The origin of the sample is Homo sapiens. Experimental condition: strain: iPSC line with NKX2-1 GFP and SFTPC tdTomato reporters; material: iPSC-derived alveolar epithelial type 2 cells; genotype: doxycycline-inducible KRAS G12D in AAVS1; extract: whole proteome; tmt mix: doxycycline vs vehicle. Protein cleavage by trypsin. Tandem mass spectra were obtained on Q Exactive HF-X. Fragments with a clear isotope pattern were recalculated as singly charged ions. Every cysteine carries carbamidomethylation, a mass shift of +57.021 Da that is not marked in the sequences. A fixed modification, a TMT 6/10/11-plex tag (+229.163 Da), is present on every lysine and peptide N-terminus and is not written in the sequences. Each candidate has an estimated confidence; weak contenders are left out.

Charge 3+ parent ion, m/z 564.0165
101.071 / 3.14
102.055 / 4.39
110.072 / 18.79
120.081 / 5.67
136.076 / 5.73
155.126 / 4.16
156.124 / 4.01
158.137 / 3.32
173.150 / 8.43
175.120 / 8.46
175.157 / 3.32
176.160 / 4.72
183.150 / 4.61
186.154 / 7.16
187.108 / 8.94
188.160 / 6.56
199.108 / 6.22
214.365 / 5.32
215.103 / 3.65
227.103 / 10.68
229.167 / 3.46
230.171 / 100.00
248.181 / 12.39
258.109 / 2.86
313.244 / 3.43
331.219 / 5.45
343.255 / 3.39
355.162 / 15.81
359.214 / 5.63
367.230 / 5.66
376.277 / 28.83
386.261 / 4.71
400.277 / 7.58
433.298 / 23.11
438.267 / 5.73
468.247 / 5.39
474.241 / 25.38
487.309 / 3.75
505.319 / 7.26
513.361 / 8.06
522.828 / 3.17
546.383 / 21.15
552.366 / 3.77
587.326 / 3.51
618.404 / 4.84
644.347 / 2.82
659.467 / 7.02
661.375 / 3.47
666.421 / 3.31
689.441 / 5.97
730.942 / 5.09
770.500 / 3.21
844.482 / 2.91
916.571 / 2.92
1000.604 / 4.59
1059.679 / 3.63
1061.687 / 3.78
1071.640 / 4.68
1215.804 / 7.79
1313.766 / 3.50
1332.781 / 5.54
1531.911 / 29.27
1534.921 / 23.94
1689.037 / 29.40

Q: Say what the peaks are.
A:
y1 +K	376.28
y2 +E	505.32
y3 +L	618.40
y4 +A	689.44
y6++ +GK	552.37
y8++ +DI	666.42
b1 +E	359.21
b2 +D	474.24
b3 +I	587.33
b4 +G	644.35
y2-H2O	487.31
a1	331.22
imm. E	102.06
whole tag	230.17

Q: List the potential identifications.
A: EDIGKALEK (prob. 99%)

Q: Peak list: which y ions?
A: y1, y2, y3, y4, y6 and y8.

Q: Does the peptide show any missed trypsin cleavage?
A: 1 skipped, after K5.